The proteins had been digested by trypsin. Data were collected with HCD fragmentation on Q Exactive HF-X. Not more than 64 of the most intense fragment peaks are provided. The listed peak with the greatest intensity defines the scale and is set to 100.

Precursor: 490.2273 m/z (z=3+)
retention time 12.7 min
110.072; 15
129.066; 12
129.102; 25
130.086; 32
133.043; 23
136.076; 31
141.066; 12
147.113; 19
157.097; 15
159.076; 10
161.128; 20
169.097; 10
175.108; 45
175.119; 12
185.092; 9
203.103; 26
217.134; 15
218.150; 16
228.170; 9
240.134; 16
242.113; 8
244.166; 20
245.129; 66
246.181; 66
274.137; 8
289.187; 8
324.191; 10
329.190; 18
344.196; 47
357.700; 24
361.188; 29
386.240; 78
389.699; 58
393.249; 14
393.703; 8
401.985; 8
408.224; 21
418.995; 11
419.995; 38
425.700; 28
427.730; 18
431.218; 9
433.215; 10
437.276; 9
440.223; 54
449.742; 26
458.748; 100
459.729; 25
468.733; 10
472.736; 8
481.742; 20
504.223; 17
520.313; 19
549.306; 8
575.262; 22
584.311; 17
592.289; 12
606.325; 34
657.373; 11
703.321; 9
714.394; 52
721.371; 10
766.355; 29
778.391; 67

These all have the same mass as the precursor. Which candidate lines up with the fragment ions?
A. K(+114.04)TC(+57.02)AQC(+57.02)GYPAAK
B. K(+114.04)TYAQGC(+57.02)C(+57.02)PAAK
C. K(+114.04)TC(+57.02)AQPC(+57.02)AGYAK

A, peptide K(+114.04)TC(+57.02)AQC(+57.02)GYPAAK.

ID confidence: 0.99
What each peak is:
y1-H2O+ 129.102
y1-NH3+ 130.086
imm. C(cam) 133.043
imm. Y 136.076
y1+ 147.113
y2+ 218.150
internal PAA 240.134
y3+ 289.187
b2+ 344.196
y4+ 386.240
b3+ 504.223
y5+ 549.306
b4+ 575.262
y6+ 606.325
b5+ 703.321
y7+ 766.355